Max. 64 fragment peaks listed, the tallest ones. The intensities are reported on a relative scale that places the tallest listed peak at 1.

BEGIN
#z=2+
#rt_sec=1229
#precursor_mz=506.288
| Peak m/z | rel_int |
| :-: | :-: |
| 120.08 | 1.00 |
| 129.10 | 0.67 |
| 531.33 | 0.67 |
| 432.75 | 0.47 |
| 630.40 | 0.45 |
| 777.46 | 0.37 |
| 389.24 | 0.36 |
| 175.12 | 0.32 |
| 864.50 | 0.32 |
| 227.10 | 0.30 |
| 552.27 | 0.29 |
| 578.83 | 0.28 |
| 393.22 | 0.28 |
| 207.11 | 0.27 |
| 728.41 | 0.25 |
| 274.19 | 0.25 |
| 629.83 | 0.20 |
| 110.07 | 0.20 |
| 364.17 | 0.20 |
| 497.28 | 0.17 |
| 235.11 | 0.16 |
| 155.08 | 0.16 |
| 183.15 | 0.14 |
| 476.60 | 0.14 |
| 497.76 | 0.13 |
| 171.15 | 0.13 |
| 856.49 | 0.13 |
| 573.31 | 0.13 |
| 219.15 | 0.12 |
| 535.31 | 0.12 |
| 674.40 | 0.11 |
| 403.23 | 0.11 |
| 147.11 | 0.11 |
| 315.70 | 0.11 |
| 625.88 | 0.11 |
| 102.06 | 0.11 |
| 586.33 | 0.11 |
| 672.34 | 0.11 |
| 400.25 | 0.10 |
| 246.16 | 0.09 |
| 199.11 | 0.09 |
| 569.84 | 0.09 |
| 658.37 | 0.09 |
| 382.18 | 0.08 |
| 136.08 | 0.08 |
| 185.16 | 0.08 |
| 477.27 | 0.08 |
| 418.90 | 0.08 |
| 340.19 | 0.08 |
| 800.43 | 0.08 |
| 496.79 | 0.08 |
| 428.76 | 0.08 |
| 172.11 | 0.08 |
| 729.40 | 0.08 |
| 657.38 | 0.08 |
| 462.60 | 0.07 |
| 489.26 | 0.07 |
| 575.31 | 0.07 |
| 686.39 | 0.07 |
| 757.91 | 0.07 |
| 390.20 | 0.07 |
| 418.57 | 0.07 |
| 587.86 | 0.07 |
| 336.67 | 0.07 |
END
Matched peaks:
  175.12 y1 +R
  274.19 y2 +V
  403.23 y3 +E
  531.33 y4 +K
  630.40 y5 +V
  315.70 y5 2+
  777.46 y6 +F
  389.24 y6 2+
  864.50 y7 +S
  432.75 y7 2+
  235.11 b2 +FS
  382.18 b3 +F
  364.17 b3-H2O
  207.11 a2
  497.28 precursor-H2O 2+
  102.06 Imm-E
  120.08 Imm-F
Shortlist: {"FSFVKEVR": "secure"}
Modified residues: none; Formula: C48H74N12O12; Theoretical neutral mass: 1010.5549 Da; Cleavages seen: 7 of 7; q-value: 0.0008; From protein: Acetylornithine aminotransferase (argD, A0A1M6J1T1); Residues: 326-333; Measured neutral mass: 1010.561 Da

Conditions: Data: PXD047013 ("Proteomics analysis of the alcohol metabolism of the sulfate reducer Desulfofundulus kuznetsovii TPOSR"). The sample material stems from Desulfofundulus sp. TPOSR. Conditions of this sample: strain: TPOSR (DSM 110707); genome: GCF_011393055.1; material: cells; treatment: lactate (20 mM) as electron donor; time: mid-exponential phase. Digestion enzyme: trypsin. Mass spectrometer Orbitrap Exploris 480, fragmentation HCD.